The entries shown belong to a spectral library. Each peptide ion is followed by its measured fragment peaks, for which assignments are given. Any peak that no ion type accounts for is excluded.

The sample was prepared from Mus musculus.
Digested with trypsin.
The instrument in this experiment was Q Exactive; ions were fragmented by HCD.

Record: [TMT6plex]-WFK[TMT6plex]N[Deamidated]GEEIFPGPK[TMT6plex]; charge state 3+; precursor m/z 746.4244
120.081 48 F immonium
155.082 7 int(PG)
159.092 5 W immonium
230.170 100 tag ion
237.168 8 y2++
314.205 6 y4++
376.276 33 y1
388.256 6 a1
416.250 14 b1
460.792 12 b3++
473.329 51 y2
518.306 88 b4++
530.351 31 y3
563.318 7 b2
611.338 14 b6++
620.361 6 int(FK[TMT6plex]N[Deamidated])
627.403 92 y4
675.859 43 b7++
732.401 9 b8++
774.472 12 y5
805.934 5 b9++
806.437 6 b9++ isotope
1035.605 8 b4
1202.666 5 y9
1350.712 3 b7
Estimated probability: 99%

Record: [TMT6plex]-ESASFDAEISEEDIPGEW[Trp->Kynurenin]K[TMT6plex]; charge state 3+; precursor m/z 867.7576
102.055 21 E immonium
120.081 20 F immonium
155.082 30 int(PG)
159.076 4 int(SA)
183.113 4 int(IS-H2O)
187.071 9 int(DA)
189.087 32 int(SE-CO)
199.071 14 int(SE-H2O)
201.087 15 int(AE)
201.123 13 int(IS)
217.082 54 int(SE)
227.066 4 int(ED-H2O)
230.170 51 tag ion
245.077 11 int(ED)
263.102 10 int(FD)
284.124 18 int(PGE)
328.114 3 int(SEE-H2O)
346.124 4 int(SEE)
350.134 7 int(SFD)
359.213 8 b1
376.275 56 y1
416.231 4 y5-H2O++
425.237 33 y5++
446.244 11 b2
461.151 17 int(SEED)
517.283 19 b3
549.322 15 y2-NH3
566.350 40 y2
586.303 8 b4-H2O
604.313 30 b4
695.393 13 y3
751.382 13 b5
752.416 27 y4
849.466 100 y5
937.442 23 b7
1066.486 43 b8
1179.573 7 b9
Estimated probability: 90%

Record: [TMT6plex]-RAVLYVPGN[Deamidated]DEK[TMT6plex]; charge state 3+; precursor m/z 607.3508
102.056 5 E immonium
136.076 61 Y immonium
155.082 20 int(PG)
193.640 8 b1++
230.170 100 tag ion
270.109 12 int(PGN[Deamidated])
278.692 11 b3++
335.234 30 b4++
376.276 65 y1
385.136 10 int(PGN[Deamidated]D)
386.270 6 b1
416.766 81 b5++
440.283 9 b2-NH3
445.228 23 y6++
466.301 16 b6++
487.309 15 y2-H2O
505.319 83 y2
528.383 5 a3
539.352 21 b3-NH3
556.380 8 b3
602.337 6 y3-H2O
620.346 58 y3
641.466 13 a4
652.434 24 b4-NH3
669.461 37 b4
735.373 39 y4
792.394 49 y5
804.531 38 a5
815.497 13 b5-NH3
832.525 71 b5
889.448 28 y6
903.599 47 a6
931.594 17 b6
Estimated probability: 99%

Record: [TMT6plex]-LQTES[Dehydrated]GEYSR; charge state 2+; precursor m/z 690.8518
102.055 5 E immonium
112.087 6 R-NH3 immonium
136.076 37 Y immonium
158.092 16 y1-NH3
175.119 33 y1
230.170 100 tag ion
245.124 14 y2-NH3
256.093 4 int(ES[Dehydrated]G)
262.151 3 y2
315.259 23 a1
343.254 29 b1
407.204 3 y3-H2O
408.187 8 y3-NH3
419.156 3 int(S[Dehydrated]GEY)
425.214 21 y3
443.318 6 a2
471.312 36 b2
544.365 6 a3
572.361 18 b3
611.278 6 y5
662.289 5 y6-H2O
673.409 13 a4
680.299 56 y6
701.403 27 b4
770.424 7 b5
809.342 4 y7
827.444 7 b6
910.390 7 y8
928.497 5 a7
956.487 15 b7
1038.445 7 y9
Estimated probability: 90%